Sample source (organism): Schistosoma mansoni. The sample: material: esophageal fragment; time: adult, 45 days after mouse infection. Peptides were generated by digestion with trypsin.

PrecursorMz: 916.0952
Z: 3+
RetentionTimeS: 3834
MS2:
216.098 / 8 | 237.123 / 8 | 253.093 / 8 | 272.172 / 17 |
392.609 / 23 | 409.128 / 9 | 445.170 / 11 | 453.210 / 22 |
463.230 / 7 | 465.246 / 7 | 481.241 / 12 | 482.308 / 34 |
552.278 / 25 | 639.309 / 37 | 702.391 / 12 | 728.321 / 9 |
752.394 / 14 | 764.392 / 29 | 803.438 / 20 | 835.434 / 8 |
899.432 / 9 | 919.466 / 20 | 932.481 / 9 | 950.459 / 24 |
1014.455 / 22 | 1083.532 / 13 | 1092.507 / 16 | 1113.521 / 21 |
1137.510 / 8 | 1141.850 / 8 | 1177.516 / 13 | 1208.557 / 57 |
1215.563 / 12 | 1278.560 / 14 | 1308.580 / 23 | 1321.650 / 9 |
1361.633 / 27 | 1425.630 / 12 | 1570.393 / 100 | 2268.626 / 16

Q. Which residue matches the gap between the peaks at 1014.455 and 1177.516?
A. The gap amounts to 163.061; the matching residue is tyrosine (Y) at residue mass 163.063.

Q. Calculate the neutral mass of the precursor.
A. It is 2745.264 Da, since (m/z − 1.00728) × 3 gives that value.

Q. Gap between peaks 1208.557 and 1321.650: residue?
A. Taking the difference yields 113.093, in agreement with leucine or isoleucine (L/I), residue mass 113.084.

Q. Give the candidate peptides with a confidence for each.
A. APPTNPSVTNNDIFTYDM(+15.99)LSVYDR, almost certain

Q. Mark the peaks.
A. 1208.557 = b12; 639.309 = y5; 764.392 = b8; 1361.633 = y11-CH4SO; 552.278 = y4; 950.459 = y8-CH4SO; 1014.455 = y8; 453.210 = y3; 1113.521 = y9-CH4SO; 1278.560 = y10; 752.394 = y6; 1177.516 = y9; 1425.630 = y11; 481.241 = b5; 445.170 = int(TNND); 899.432 = y7; 1321.650 = b13; 835.434 = y7-CH4SO; 463.230 = b5-H2O

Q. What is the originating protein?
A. Putative alpha-amylase (A0A3Q0KEK4), residues 386 to 409 (not unique: other genes encoding it, 1).

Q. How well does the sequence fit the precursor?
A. Calc. m/z 916.0937, error +1.7 ppm.

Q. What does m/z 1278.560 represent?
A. It is y10 at m/z 1278.560: the last 10 residues (TYDMLSVYDR), charge 1+.

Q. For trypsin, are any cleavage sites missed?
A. Zero missed sites.